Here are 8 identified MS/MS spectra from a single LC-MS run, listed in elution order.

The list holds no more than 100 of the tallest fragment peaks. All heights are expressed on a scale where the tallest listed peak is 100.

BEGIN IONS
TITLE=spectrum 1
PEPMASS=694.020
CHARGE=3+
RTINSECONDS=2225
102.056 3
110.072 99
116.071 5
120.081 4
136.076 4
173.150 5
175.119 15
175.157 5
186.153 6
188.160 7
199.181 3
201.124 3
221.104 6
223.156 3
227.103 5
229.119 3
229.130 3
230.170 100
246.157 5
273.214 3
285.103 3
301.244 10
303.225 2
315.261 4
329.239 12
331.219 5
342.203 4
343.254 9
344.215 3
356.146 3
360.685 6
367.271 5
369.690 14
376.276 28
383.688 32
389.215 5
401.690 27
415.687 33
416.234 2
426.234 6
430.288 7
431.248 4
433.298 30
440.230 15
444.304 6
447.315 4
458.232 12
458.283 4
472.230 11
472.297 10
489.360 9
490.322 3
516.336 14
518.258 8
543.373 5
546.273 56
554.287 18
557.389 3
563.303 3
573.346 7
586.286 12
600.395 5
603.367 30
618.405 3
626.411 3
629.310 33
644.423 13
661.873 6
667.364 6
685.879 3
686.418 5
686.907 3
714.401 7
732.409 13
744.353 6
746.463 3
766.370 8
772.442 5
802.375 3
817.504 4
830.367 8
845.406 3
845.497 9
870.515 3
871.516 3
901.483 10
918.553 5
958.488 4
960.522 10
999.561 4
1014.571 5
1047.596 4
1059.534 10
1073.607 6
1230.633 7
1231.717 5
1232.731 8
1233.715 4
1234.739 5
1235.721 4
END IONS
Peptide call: [TMT6plex]-NSDM[Oxidation]HLLDLESM[Oxidation]GK[TMT6plex]
Match probability: 0.99
Next best: -
Cleavages seen: 9 of 13; Protein: Rab GTPase-activating protein 1 (Rabgap1, A2AWA9); Order taken from the database: M4-H5, L7-D8, L9-E10, S11-M12
Identified fragments: y1 at 376.28, y2 at 433.30, y4 at 667.36, b1 at 344.22, b2 at 431.25, b3 at 546.27, b5 at 830.37, b5 2+ at 415.69, b6 2+ at 472.23, b8 2+ at 586.29, y3-CH4SO at 516.34, y3-NH3 at 563.30, y4-CH4SO at 603.37, y5-CH4SO at 732.41, y6-CH4SO at 845.50, y7-CH4SO at 960.52, y8-CH4SO at 1073.61, b4-CH4SO at 629.31, b5-CH4SO at 766.37, a5 at 802.38, LLD internal at 342.20, imm. E at 102.06, imm. H at 110.07, tag ion at 230.17

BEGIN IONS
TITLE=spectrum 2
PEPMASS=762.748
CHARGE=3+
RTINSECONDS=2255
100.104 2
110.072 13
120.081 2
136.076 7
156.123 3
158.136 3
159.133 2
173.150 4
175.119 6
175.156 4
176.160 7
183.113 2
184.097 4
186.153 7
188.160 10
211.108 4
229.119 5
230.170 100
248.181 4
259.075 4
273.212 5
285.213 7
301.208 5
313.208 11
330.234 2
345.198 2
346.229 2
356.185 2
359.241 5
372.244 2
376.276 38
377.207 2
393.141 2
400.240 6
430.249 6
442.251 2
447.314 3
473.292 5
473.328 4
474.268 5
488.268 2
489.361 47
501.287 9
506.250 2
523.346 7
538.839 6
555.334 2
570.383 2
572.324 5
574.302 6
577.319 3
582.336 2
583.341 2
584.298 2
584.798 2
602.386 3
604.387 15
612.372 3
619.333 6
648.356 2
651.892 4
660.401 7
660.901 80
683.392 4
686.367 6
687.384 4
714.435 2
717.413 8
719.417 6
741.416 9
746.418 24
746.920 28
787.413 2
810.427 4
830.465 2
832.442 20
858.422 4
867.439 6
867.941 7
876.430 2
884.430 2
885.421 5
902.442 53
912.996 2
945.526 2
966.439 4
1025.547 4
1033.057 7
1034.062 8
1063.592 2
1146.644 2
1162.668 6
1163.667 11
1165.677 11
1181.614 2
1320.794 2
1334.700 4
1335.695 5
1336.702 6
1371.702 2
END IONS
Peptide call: [TMT6plex]-M[Oxidation]STANTDPFK[TMT6plex]DDLK[TMT6plex]
Match probability: 0.99
Next best: -
Cleavages seen: 8 of 13; Protein: Gamma-tubulin complex component 2 (Tubgcp2, Q921G8); Order taken from the database: S2-D7
Identified fragments: y1 at 376.28, y2 at 489.36, y3 at 604.39, y4 at 719.42, y5 2+ at 538.84, y6 2+ at 612.37, y7 at 1320.79, y7 2+ at 660.90, b1 at 377.21, b7 at 966.44, y7-H2O 2+ at 651.89, b2-CH4SO at 400.24, b3-CH4SO at 501.29, b4-CH4SO at 572.32, b5-CH4SO at 686.37, b6-CH4SO at 787.41, b7-CH4SO at 902.44, precursor-CH4SO 3+ at 741.42, PFK[TMT6plex] internal at 602.39, DPFK[TMT6plex] internal at 717.41, PFK[TMT6plex]DD internal at 832.44, PFK[TMT6plex]DDL internal at 945.53, imm. F at 120.08, tag ion at 230.17
Apparently also in the isolation window: [TMT6plex]-DTQLHLDDALR, charge 2, m/z 763.41; its peaks: y1 at 175.12, y3 at 359.24, y4 at 474.27, b3 at 574.30, b4 at 687.38

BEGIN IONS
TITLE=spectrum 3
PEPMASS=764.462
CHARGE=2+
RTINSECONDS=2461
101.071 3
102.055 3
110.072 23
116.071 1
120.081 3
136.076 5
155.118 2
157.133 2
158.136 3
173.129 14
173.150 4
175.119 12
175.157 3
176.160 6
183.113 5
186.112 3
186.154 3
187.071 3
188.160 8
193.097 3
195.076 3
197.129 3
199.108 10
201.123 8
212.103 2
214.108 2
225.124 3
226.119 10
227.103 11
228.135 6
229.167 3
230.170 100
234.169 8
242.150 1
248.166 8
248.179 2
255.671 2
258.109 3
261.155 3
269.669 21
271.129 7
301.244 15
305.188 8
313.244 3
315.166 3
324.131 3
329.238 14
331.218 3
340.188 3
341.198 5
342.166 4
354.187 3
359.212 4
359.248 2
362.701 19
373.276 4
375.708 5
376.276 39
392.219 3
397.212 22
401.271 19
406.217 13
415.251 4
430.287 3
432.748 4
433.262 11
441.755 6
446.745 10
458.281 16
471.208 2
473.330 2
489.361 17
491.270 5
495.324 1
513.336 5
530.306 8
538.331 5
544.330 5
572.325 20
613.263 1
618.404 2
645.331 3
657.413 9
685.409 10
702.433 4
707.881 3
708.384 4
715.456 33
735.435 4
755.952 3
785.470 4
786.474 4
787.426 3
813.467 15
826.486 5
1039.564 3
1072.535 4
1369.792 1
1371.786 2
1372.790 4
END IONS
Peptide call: [TMT6plex]-VENLQPEIK[TMT6plex]
Match probability: 0.99
Next best: -
Cleavages seen: 8 of 8; Protein: Cytochrome c oxidase assembly protein COX18, mitochondrial (Cox18, Q8VC74); Order taken from the database: none
Identified fragments: y1 at 376.28, y2 at 489.36, y3 at 618.40, y4 at 715.46, b1 at 329.24, b2 at 458.28, b3 at 572.33, b4 at 685.41, b5 at 813.47, b7 at 1039.56, y1-NH3 at 359.25, y5-NH3 at 826.49, a1 at 301.24, a2 at 430.29, a3 at 544.33, a4 at 657.41, a5 at 785.47, precursor-NH3 2+ at 755.95, PEI internal at 340.19, imm. Q at 101.07, imm. E at 102.06, tag ion at 230.17

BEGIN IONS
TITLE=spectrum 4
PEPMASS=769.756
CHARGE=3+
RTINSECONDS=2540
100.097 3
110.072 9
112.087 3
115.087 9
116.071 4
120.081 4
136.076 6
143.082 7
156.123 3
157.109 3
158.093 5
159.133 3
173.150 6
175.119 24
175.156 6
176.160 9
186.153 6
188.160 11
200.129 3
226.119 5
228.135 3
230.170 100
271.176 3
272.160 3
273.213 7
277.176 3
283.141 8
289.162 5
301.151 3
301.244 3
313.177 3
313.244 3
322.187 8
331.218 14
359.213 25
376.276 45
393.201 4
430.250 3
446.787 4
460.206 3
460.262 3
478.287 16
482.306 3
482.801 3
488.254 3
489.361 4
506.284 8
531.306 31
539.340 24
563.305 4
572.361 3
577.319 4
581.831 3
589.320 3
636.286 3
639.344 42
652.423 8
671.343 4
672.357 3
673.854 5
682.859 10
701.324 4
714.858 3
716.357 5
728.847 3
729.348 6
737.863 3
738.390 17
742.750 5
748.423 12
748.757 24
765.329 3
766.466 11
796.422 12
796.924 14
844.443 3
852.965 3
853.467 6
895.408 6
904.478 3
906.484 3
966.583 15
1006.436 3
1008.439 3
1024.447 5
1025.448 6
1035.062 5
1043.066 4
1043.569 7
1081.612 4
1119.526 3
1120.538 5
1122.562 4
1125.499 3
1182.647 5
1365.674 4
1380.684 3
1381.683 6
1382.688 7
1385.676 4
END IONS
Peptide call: [TMT6plex]-EFM[Oxidation]K[TMT6plex]DTDSINLYK[TMT6plex]
Match probability: 0.99
Next best: -
Cleavages seen: 10 of 12; Protein: Exportin-1 (Xpo1, Q6P5F9); Order taken from the database: M3-D5
Identified fragments: y1 at 376.28, y2 at 539.34, y3 at 652.42, y4 at 766.47, y6 at 966.58, y7 at 1081.61, y8 at 1182.65, b1 at 359.21, b2 at 506.28, b5 2+ at 563.31, b7 2+ at 671.34, b8 2+ at 714.86, b3-CH4SO at 589.32, a1 at 331.22, a2 at 478.29, precursor-CH4SO 3+ at 748.42, imm. F at 120.08, imm. Y at 136.08, tag ion at 230.17, precursor-CH4SO 3+ iso1 at 748.76

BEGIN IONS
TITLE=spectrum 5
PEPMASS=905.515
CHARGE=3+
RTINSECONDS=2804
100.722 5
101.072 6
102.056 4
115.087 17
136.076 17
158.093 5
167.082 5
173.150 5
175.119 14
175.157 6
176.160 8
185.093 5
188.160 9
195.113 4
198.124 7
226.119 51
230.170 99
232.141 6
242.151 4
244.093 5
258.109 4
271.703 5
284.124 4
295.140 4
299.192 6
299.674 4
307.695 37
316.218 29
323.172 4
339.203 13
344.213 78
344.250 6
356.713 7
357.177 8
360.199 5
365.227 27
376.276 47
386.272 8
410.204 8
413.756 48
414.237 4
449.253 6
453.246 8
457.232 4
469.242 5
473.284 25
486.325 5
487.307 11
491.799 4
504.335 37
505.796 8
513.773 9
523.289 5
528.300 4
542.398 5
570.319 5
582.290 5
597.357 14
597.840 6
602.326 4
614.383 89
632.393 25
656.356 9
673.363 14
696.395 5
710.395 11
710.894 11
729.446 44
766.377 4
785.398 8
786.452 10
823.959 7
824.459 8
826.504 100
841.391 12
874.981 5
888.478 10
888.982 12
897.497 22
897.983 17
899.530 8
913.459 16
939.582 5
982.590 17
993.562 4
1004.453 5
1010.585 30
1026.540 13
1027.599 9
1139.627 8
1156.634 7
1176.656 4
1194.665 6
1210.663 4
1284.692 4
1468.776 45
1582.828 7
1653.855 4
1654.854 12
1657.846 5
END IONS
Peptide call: [TMT6plex]-RLDPDAIPSPQLNELPPQQK[TMT6plex]
Match probability: 0.99
Next best: -
Cleavages seen: 13 of 19; Protein: MKIAA0079 protein (Sec24c, Q80U83); Order taken from the database: L2-D3, P4-A6, P8-S9, P10-Q11, L12-N13
Identified fragments: y1 at 376.28, y2 at 504.34, y3 at 632.39, y4 at 729.45, y4 2+ at 365.23, y5 at 826.50, y5 2+ at 413.76, y6 at 939.58, b1 at 386.27, b3 at 614.38, b3 2+ at 307.70, b6 at 897.50, b6 2+ at 449.25, b7 at 1010.59, b7 2+ at 505.80, b9 at 1194.67, b9 2+ at 597.84, b11 2+ at 710.40, b13 2+ at 823.96, b14 2+ at 888.48, y2-H2O at 486.33, y2-NH3 at 487.31, y4-NH3 2+ at 356.71, b3-NH3 at 597.36, b9-H2O at 1176.66, a7 at 982.59, PS-H2O internal at 167.08, PS internal at 185.09, PP internal at 195.11, PQ-CO internal at 198.12, PQ internal at 226.12, QL internal at 242.15, NE internal at 244.09, PDA internal at 284.12, PPQ internal at 323.17, PQL internal at 339.20, LNE internal at 357.18, PSPQ internal at 410.20, PQLN internal at 453.25, PSPQL internal at 523.29, PQLNE internal at 582.29, imm. Q at 101.07, imm. E at 102.06, tag ion at 230.17, b11 2+ iso1 at 710.89, b13 2+ iso1 at 824.46, b14 2+ iso1 at 888.98

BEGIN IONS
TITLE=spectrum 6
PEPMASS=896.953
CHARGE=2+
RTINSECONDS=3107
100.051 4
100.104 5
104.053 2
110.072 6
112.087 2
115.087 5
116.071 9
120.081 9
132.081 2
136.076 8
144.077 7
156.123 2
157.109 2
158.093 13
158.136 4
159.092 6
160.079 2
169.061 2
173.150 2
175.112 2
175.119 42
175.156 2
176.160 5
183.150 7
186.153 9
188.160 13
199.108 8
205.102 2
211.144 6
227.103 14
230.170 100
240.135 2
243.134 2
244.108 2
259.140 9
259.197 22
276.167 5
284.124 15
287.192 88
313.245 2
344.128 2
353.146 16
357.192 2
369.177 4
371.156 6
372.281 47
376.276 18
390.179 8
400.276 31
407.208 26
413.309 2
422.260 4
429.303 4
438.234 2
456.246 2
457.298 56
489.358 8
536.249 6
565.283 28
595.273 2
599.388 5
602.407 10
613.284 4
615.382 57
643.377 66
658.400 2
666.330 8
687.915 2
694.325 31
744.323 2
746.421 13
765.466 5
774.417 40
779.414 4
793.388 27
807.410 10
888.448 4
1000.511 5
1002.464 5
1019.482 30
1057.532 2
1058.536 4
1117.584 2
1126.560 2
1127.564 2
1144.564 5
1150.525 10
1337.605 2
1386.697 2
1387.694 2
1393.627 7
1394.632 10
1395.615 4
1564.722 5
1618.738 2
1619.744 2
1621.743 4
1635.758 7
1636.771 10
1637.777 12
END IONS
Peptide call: [TMT6plex]-GIGWMPEGSIEMTR
Match probability: 0.99
Next best: -
Cleavages seen: 12 of 13; Protein: Nebulin (Neb, A0A571BF58); Order taken from the database: P6-E7
Identified fragments: y1 at 175.12, y2 at 276.17, y3 at 407.21, y4 at 536.25, y7 at 793.39, y9 at 1019.48, y10 at 1150.53, y12 at 1393.63, b1 at 287.19, b2 at 400.28, b3 at 457.30, b4 at 643.38, b5 at 774.42, b7 at 1000.51, b8 at 1057.53, b9 at 1144.56, b11 at 1386.70, y1-H2O at 157.11, y1-NH3 at 158.09, y2-NH3 at 259.14, y3-NH3 at 390.18, y9-NH3 at 1002.46, b9-H2O at 1126.56, a1 at 259.20, a2 at 372.28, a3 at 429.30, a4 at 615.38, a5 at 746.42, PE-CO internal at 199.11, PE internal at 227.10, IE internal at 243.13, GW internal at 244.11, PEG internal at 284.12, IGW internal at 357.19, PEGS internal at 371.16, PEGSIE internal at 613.28, imm. M at 104.05, imm. R-NH3 at 112.09, imm. W at 159.09, tag ion at 230.17, b9-H2O iso1 at 1127.56, b11 iso1 at 1387.69, y12 iso1 at 1394.63

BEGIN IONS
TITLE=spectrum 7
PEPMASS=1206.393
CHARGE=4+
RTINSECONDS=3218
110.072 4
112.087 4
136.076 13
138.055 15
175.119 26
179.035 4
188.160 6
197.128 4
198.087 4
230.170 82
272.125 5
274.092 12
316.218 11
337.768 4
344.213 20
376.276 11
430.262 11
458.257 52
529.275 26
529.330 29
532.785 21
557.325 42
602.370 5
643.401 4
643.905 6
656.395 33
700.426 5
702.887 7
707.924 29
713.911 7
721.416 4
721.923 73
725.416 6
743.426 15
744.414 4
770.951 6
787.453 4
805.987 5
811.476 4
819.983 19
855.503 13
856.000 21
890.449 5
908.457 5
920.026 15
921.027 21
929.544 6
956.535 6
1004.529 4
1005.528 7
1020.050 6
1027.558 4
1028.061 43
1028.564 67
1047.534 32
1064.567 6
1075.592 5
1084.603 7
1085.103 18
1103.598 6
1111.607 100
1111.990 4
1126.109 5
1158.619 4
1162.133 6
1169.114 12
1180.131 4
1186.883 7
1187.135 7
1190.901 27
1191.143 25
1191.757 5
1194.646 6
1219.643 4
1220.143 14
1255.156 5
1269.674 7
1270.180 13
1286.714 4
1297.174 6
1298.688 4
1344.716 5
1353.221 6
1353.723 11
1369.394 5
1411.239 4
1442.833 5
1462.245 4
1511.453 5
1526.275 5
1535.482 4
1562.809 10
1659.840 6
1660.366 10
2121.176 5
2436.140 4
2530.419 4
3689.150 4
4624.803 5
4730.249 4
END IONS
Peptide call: [TMT6plex]-NNVVSVNK[TMT6plex]EPVAETDIM[Oxidation]ATNGVVYAINTVLQPPANRPQER
Match probability: 0.90
Next best: -
Cleavages seen: 17 of 39; Protein: Transforming growth factor-beta-induced protein ig-h3 (Tgfbi, P82198); Order taken from the database: V6-N7, K8-E9, P10-V11, T14-D15, M17-N20, G21-T28, V29-Q31, P32-R36, P37-E39
Identified fragments: y1 at 175.12, y4 at 529.28, y9 at 1064.57, y9 2+ at 532.79, y12 2+ at 702.89, y20 2+ at 1111.61, b1 at 344.21, b2 at 458.26, b3 at 557.33, b4 at 656.40, b5 at 743.43, b7 at 956.54, b9 at 1442.83, b9 2+ at 721.92, b11 2+ at 819.98, b12 2+ at 855.50, b13 2+ at 920.03, b15 2+ at 1028.06, b16 2+ at 1084.60, y9-NH3 at 1047.53, y13-H2O 2+ at 744.41, b5-H2O at 725.42, b11-NH3 2+ at 811.48, b16-H2O 2+ at 1075.59, a1 at 316.22, a2 at 430.26, a3 at 529.33, PV internal at 197.13, imm. R-NH3 at 112.09, imm. Y at 136.08, tag ion at 230.17, b12 2+ iso1 at 856.00, b15 2+ iso1 at 1028.56

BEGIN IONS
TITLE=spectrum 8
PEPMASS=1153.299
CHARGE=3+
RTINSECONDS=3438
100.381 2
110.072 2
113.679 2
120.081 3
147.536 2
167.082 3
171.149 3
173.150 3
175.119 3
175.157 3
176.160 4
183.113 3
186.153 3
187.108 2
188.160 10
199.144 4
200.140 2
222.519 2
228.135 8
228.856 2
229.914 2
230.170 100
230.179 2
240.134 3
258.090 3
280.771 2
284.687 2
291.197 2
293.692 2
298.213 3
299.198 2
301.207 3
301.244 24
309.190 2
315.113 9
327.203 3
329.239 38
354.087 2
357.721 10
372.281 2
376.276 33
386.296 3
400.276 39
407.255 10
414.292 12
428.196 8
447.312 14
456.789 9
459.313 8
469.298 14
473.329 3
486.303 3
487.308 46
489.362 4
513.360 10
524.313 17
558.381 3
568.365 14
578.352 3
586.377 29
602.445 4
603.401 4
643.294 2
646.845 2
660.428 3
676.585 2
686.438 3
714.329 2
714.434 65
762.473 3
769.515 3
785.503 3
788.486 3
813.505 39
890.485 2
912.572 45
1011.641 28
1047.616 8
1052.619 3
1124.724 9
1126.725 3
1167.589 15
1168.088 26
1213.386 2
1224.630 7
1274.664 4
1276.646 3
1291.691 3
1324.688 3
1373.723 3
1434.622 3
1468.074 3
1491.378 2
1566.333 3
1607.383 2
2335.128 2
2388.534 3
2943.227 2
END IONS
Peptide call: [TMT6plex]-VASVQVVVIPC[Carbamidomethyl]GITNALSEEDREALMAK[TMT6plex]
Match probability: 0.99
Next best: -
Cleavages seen: 15 of 27; Protein: Bifunctional glutamate/proline--tRNA ligase (Eprs1, Q8CGC7); Order taken from the database: P10-E19, E20-D21, R22-E23, A24-L25
Identified fragments: y1 at 376.28, y2 at 447.31, y3 at 578.35, y5 at 762.47, y7 at 1047.62, y7 2+ at 524.31, y9 at 1291.69, y19 2+ at 1167.59, b1 at 329.24, b2 at 400.28, b3 at 487.31, b4 at 586.38, b5 at 714.43, b6 at 813.51, b7 at 912.57, b8 at 1011.64, b9 at 1124.72, y9-NH3 at 1274.66, b3-H2O at 469.30, b4-H2O at 568.37, a1 at 301.24, a2 at 372.28, a3 at 459.31, a4 at 558.38, a5 at 686.44, VV-CO internal at 171.15, SV internal at 187.11, VV internal at 199.14, VQ-CO internal at 200.14, VQ internal at 228.14, PC[Carbamidomethyl] internal at 258.09, VVV internal at 298.21, PC[Carbamidomethyl]G internal at 315.11, VQV internal at 327.20, IPC[Carbamidomethyl]G internal at 428.20, tag ion at 230.17, y19 2+ iso1 at 1168.09

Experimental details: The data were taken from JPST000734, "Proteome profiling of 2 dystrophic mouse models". Material from Mus musculus was analysed. Experimental condition: strain: C57BL/6 background; material: tibialis anterior muscle; health: mixed: healthy and Duchenne muscular dystrophy models; time: 80 weeks of age; multiplexed genotypes: wild type, mdx, mdx52 (3 mice each); fraction: IEF fraction 48. The digestion used trypsin. Instrument used: Q Exactive. Fragmentation used: HCD.